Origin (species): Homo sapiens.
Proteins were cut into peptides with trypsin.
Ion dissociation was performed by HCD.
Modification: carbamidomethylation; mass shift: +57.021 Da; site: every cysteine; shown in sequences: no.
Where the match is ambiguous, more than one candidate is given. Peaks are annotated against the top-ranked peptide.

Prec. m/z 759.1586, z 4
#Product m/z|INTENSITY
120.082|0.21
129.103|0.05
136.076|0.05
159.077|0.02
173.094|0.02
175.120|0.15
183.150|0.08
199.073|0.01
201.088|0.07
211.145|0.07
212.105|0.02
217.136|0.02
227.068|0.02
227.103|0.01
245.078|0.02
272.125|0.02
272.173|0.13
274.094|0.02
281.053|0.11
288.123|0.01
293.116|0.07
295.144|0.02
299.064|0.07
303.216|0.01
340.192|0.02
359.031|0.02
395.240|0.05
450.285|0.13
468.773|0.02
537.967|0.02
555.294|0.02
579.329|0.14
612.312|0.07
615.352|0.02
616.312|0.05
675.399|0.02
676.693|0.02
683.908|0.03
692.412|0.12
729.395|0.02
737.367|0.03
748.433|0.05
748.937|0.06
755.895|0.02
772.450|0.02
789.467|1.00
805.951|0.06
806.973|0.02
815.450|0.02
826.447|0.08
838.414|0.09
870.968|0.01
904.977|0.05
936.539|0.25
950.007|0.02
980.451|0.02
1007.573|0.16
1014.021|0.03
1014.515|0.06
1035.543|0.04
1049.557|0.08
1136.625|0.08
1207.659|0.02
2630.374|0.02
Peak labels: {"175.120": "y1 +R", "303.216": "y2 +K", "450.285": "y3 +F", "579.329": "y4 +E", "692.412": "y5 +L", "789.467": "y6 +P", "395.240": "y6(2+)", "936.539": "y7 +F", "468.773": "y7(2+)", "1007.573": "y8 +A", "1136.625": "y9 +E", "1207.659": "y10 +A", "683.908": "b12(2+)", "748.433": "b13(2+) +E", "805.951": "b14(2+) +D", "1014.021": "b18(2+)", "1049.557": "b19(2+) +A", "217.136": "y3-NH3(2+)", "772.450": "y6-NH3", "675.399": "b12-NH3(2+)", "904.977": "b16-H2O(2+)", "159.077": "int. SA", "173.094": "int. AE-CO", "183.150": "int. PL-CO", "201.088": "int. AE", "211.145": "int. PL", "212.105": "int. PN", "227.068": "int. ED-H2O", "245.078": "int. ED", "272.125": "int. AEA", "288.123": "int. ESA", "340.192": "int. PLE", "615.352": "int. PLEFK", "120.082": "F immonium", "136.076": "Y immonium", "748.937": "b13(2+) 13C", "1014.515": "b18(2+) 13C"}
First choice: KRRPVKVYPNGAEDESAEAFPLEFKR [0.99]
Modified residues: none
Share of listed intensity explained: 75%
Cleavages seen: 13 of 25
Taxon: Homo sapiens
Observed mass: 3032.605 Da
Order taken from the database: K1-A12, E15-S16